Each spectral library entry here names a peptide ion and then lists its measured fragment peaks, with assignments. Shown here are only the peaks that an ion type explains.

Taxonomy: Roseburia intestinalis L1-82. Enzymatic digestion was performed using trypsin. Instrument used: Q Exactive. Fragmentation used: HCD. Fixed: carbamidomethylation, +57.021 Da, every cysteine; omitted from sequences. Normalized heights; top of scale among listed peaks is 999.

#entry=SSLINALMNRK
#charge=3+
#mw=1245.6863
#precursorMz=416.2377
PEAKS
147.076  999 <a2>,
548.296  679 <y4>,
846.461  645 <y7>,
661.381  510 <y5>,
423.734  482 <y7++>,
129.102  474 <y1-H2O>,
732.420  444 <y6>,
175.071  440 <b2>,
299.172  350 <internal-INA>,
480.277  345 <y8++>,
147.113  211 <y1>,
829.435  192 <y7-NH3>,
471.763  189 <y8-NH3++>,
412.255  187 <internal-LINA>,
270.145  181 <b3-H2O>,
87.056  177 <imm N>,
130.086  93 <y1-NH3>,
366.713  92 <y6++>,
959.545  91 <y8>,
331.194  79 <y5++>,
104.053  75 <imm M>
Probability: 99%

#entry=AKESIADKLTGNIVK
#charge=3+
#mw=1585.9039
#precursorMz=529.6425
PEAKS
129.102  999 <y1-H2O>,
631.377  202 <y6>,
147.113  171 <y1>,
694.392  137 <y13++>,
200.139  132 <b2>,
744.460  112 <y7>,
130.086  105 <y1-NH3>,
246.181  89 <y2>,
329.181  52 <b3>,
685.387  52 <y13-H2O++>,
183.113  48 <b2-NH3>,
629.872  47 <y12++>,
312.155  45 <b3-NH3>,
386.203  42 <internal-LTGN>,
273.119  39 <internal-TGN>,
1058.618  37 <y10>,
987.582  34 <y9>,
715.360  32 <b7>,
614.832  30 <b12++>,
330.166  30 <internal-ESI>,
311.171  28 <b3-H2O>,
436.782  27 <y8++>,
872.558  24 <y8>,
505.962  23 <y14+++>,
285.155  23 <internal-GNI>,
843.454  22 <b8>,
726.450  18 <y7-H2O>
Probability: 99%

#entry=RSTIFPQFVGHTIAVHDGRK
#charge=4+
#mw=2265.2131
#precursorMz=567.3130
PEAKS
605.341  999 <b5>,
458.272  640 <b4>,
226.119  300 <internal-PQ>,
577.346  294 <a5>,
830.452  269 <b7>,
360.235  250 <y3>,
782.426  219 <y7>,
595.824  208 <y11++>,
718.892  195 <y13++>,
612.321  188 <y5>,
475.263  181 <y4>,
430.277  175 <a4>,
195.088  171 <internal-GH>,
996.559  165 <y9>,
895.511  145 <y8>,
645.357  127 <y12++>,
306.664  119 <y5++>,
711.390  119 <y6>,
221.128  115 <b4-NH3++>,
345.188  107 <b3>,
296.135  96 <internal-GHT>,
977.521  87 <b8>,
774.410  83 <y14-NH3++>,
586.818  82 <y11-H2O++>,
373.187  81 <internal-FPQ>,
802.457  71 <a7>,
949.524  62 <a8>,
558.309  62 <b10-H2O++>,
167.093  59 <internal-GH-CO>,
498.783  56 <y9++>,
198.124  54 <internal-PQ-CO>,
1190.644  51 <y11>,
554.634  49 <y15+++>,
655.346  48 <b18+++>,
709.887  47 <y13-H2O++>,
239.114  46 <internal-HT>,
1133.614  46 <b10>
Probability: 99%

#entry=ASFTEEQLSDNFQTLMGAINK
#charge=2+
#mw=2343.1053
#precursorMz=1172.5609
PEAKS
502.298  999 <y5>,
261.155  903 <y2>,
1438.700  851 <y13>,
633.339  702 <y6>,
1551.784  476 <y14>,
374.239  445 <y3>,
847.470  372 <y8>,
746.422  349 <y7>,
231.098  314 <internal-TE>,
518.224  308 <b5-H2O>,
389.182  282 <b4-H2O>,
445.277  270 <y4>,
288.134  257 <b3-H2O>,
244.129  255 <y2-NH3>,
1236.644  229 <y11>,
1662.815  213 <y15-NH3>,
1351.673  211 <y12>,
318.145  210 <internal-SFT-H2O>,
258.108  199 <internal-EQ>,
647.267  195 <b6-H2O>,
1122.601  194 <y10>,
975.530  192 <y9>,
1808.880  192 <y16>,
906.417  191 <b8>,
369.140  185 <internal-EEQ-H2O>,
231.113  182 <internal-FT-H2O>,
407.192  178 <b4>,
249.123  169 <internal-FT>,
360.137  162 <internal-TEE>,
793.335  156 <b7>,
213.087  153 <internal-TE-H2O>,
259.092  147 <internal-EE>,
242.149  145 <internal-QL>,
775.326  144 <b7-H2O>,
1679.843  140 <y15>,
260.106  138 <internal-MGA>,
536.236  132 <b5>,
241.081  131 <internal-EE-H2O>,
387.150  128 <internal-EEQ>,
201.123  125 <internal-LS>,
228.134  113 <internal-IN>,
665.277  110 <b6>,
336.155  108 <internal-SFT>,
221.128  104 <internal-FT-CO>,
203.103  103 <internal-TE-CO>,
888.408  103 <b8-H2O>,
243.145  101 <y2-H2O>,
240.097  98 <internal-EQ-H2O>,
197.128  94 <internal-TL-H2O>,
1421.683  93 <y13-NH3>,
507.208  91 <internal-FTEE>,
215.139  91 <internal-TL>,
958.509  87 <y9-NH3>,
1534.768  87 <y14-NH3>
Probability: 99%

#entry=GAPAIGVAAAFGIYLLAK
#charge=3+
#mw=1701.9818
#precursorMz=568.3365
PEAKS
120.081  999 <imm F>,
777.486  498 <y7>,
136.075  276 <imm Y>,
607.381  258 <y5>,
129.102  242 <y1-H2O>,
169.097  203 <internal-AP>,
509.308  199 <internal-PAIGVA>,
218.150  193 <y2>,
924.553  192 <y8>,
331.234  182 <y3>,
438.270  178 <internal-PAIGV>,
147.113  166 <y1>,
334.177  164 <internal-GIY>,
444.317  141 <y4>,
282.180  133 <internal-PAI>,
339.202  128 <internal-PAIG>,
277.154  121 <internal-IY>,
720.465  116 <y6>,
447.261  107 <internal-GIYL>,
130.086  107 <y1-NH3>,
129.066  93 <b2>,
143.118  89 <internal-IG-CO>,
249.160  89 <internal-IY-CO>,
226.118  87 <b3>,
299.171  85 <internal-GVAA>,
141.102  83 <internal-AP-CO>,
171.113  81 <internal-IG>,
228.134  80 <internal-GVA>,
242.150  75 <internal-AIG>,
995.593  70 <y9>,
467.262  65 <b6>,
297.155  63 <b4>,
708.407  61 <b9>,
353.217  51 <internal-APAI>,
205.097  36 <internal-FG>,
566.329  31 <b7>,
240.134  30 <internal-APA>,
637.367  30 <b8>
Probability: 99%

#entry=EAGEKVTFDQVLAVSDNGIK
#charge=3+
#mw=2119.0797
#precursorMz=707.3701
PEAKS
803.425  999 <y8>,
732.388  692 <y7>,
916.510  691 <y9>,
633.320  623 <y6>,
1105.516  397 <b10>,
431.261  270 <y4>,
596.304  211 <b6-H2O>,
244.093  206 <internal-DQ>,
977.457  195 <b9>,
697.351  182 <b7-H2O>,
187.071  179 <internal-GE>,
263.102  177 <internal-FD>,
173.092  165 <a2>,
1087.505  157 <b10-H2O>,
185.128  156 <internal-LA>,
1204.580  147 <b11>,
553.262  134 <b10++>,
546.288  126 <y5>,
844.420  126 <b8-H2O>,
317.218  115 <y3>,
183.076  114 <b2-H2O>,
228.134  112 <internal-QV>,
374.131  110 <internal-SDNG>,
201.087  107 <b2>,
614.314  106 <b6>,
959.444  104 <b9-H2O>,
147.113  102 <y1>,
157.133  99 <internal-LA-CO>,
414.235  99 <y4-NH3>,
364.150  92 <internal-TFD>,
285.155  92 <internal-NGI>,
1015.576  87 <y10>,
391.160  82 <internal-FDQ>,
715.361  82 <b7>,
602.795  78 <b11++>,
480.225  75 <b9-H2O++>,
201.123  69 <internal-VT>,
287.098  69 <internal-DNG>,
185.165  69 <internal-VL-CO>,
213.159  65 <internal-VL>,
862.433  64 <b8>,
260.197  63 <y2>,
249.123  60 <b5-H2O++>,
235.108  58 <internal-FD-CO>,
369.140  58 <b4-H2O>,
492.210  57 <internal-TFDQ>,
183.113  56 <internal-VT-H2O>,
1186.572  54 <b11-H2O>,
200.139  54 <internal-QV-CO>,
899.482  53 <y9-NH3>
Probability: 99%